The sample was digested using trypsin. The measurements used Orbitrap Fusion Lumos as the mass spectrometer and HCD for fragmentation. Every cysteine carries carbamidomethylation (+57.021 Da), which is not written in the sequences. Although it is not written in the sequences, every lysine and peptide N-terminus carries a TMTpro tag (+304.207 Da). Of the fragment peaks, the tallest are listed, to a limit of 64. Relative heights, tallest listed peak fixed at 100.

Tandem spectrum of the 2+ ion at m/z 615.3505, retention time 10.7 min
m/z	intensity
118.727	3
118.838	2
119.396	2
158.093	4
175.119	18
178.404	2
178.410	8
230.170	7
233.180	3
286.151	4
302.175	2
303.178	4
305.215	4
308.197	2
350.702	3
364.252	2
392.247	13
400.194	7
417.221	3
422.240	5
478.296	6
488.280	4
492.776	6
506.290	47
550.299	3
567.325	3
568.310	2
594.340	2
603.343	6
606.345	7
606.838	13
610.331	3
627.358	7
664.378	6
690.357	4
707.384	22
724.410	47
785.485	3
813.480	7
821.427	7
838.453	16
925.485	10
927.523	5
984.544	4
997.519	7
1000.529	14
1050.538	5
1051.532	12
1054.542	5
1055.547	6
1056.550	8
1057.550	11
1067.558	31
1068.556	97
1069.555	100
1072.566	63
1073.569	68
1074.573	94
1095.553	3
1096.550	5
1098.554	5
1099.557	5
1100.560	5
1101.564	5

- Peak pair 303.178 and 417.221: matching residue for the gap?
  The gap is 114.043, which matches asparagine (N), residue mass 114.043.

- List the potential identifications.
  SNPPLNGAR
ID confidence: 99%

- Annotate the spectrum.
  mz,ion
158.093,y1-NH3
175.119,y1
286.151,y3-NH3
303.178,y3
305.215,tag ion
308.197,int. PPL
364.252,a1
392.247,b1
400.194,y4-NH3
417.221,y4
422.240,int. NPPL
478.296,a2
488.280,b2-H2O
506.290,b2
550.299,int. PPLNGA
603.343,b3
606.345,precursor-H2O^2
606.838,precursor-NH3^2
610.331,y6-NH3
627.358,y6
707.384,y7-NH3
724.410,y7
785.485,a5
813.480,b5
821.427,y8-NH3
838.453,y8
927.523,b6
984.544,b7

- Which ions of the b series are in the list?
  b1, b2, b3, b5, b6 and b7.

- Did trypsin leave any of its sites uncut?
  There are none.

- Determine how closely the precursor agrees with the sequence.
  The m/z should be 615.3497 in theory, so the error is +1.3 ppm.

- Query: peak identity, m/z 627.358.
  The peak at m/z 627.358 is the ion y6, which here means the last 6 residues (PLNGAR), charge 1+.